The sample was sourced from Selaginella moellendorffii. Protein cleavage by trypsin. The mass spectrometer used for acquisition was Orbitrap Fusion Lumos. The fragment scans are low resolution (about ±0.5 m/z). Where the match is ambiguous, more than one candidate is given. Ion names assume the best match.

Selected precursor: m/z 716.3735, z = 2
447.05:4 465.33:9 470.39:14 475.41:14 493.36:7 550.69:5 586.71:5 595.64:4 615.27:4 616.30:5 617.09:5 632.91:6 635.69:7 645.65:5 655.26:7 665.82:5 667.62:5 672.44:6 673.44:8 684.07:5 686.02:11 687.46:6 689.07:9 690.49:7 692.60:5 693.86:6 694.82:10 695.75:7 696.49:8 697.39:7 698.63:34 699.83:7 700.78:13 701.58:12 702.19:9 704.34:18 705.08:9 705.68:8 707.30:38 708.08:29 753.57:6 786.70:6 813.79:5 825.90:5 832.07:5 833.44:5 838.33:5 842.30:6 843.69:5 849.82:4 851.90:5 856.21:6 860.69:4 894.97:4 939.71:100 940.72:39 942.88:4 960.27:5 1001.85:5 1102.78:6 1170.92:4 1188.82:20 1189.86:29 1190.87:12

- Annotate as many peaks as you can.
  [(939.71, "y9"), (940.72, "y9 13C"), (707.30, "parent-H2O++"), (1189.86, "y11"), (1188.82, "b11"), (475.41, "b4-H2O"), (470.39, "y9++"), (1190.87, "y11 13C"), (465.33, "a4"), (493.36, "b4"), (1102.78, "y10"), (687.46, "b6"), (786.70, "b7")]

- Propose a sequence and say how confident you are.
  LESYPPVSSLDPK - 0.99